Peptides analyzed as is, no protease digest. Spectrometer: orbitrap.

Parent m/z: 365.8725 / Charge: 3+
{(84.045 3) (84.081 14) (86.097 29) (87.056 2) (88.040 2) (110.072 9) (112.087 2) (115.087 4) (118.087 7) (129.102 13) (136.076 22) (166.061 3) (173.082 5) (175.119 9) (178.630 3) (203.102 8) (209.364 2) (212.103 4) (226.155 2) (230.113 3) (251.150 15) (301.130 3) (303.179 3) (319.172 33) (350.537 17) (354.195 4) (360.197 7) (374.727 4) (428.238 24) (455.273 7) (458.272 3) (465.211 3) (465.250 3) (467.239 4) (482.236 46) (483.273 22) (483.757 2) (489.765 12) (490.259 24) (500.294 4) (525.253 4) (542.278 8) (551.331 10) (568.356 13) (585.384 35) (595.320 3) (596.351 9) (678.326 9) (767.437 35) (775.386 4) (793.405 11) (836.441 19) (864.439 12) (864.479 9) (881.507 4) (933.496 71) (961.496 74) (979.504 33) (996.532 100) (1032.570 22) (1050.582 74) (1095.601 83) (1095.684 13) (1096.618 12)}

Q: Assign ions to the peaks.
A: 118.087 y1 +V, 428.238 b3 +RRD, 542.278 b4 +N, 767.437 b6 +PK, 864.479 b7 +P, 489.765 b8++ +N, 525.253 b4-NH3, 961.496 b8-NH3, 360.197 prec-NH3+++, 1095.601 prec, 84.081 Imm-K-NH3, 87.056 Imm-N, 88.040 Imm-D, 112.087 Imm-R-NH3

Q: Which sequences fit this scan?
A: RRDNPKPNV, probability 99%

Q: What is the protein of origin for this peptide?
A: Alpha-ketoglutarate dehydrogenase component 4 (KGD4, P82909), residues 28 to 36.

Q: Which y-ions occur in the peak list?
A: y1.